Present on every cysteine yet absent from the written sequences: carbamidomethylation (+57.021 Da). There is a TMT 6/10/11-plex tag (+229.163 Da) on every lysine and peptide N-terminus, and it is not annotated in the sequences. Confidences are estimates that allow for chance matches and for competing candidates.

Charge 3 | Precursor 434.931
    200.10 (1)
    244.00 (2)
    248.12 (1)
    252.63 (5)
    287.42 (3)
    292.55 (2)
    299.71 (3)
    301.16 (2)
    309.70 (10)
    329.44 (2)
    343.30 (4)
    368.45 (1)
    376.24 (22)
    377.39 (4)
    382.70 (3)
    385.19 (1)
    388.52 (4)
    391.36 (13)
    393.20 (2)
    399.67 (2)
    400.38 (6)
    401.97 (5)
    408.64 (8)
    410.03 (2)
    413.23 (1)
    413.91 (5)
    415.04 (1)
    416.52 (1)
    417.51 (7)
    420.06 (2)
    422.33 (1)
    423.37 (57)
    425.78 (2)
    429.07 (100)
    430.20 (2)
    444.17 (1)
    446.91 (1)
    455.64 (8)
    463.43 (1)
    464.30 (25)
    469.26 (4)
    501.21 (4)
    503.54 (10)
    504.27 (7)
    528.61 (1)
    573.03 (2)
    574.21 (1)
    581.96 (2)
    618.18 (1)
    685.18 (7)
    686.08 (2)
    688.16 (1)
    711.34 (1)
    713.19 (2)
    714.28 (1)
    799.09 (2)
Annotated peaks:
y1 +K 376.24
y2 +Q 504.27
y2++ 252.63
y3++ +N 309.70
y5++ +PS 401.97
b3 +LTG 501.21
b4++ +P 299.71
b5 +S 685.18
b6++ +N 400.38
b7++ +Q 464.30
b6-H2O++ 391.36
parent-H2O+++ 429.07
y1 isotope 377.39
b5 isotope 686.08
Candidate: LTGPSNQK, 99%
PTMs: only the fixed ones
Formula: C51[13C]8H101N13[15N]2O17
Theoretical neutral mass: 1301.7709 Da
Share of listed intensity explained: 57%
Backbone bonds with an ion: 5 of 7
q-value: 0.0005
Residues the ladder does not order: L1-G3

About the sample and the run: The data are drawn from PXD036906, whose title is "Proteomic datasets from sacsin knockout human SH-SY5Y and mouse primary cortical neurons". Source species: Mus musculus. Digestion enzyme: trypsin. Fragmentation used: CID. Fragment masses are of low resolution, good to about 0.5 m/z.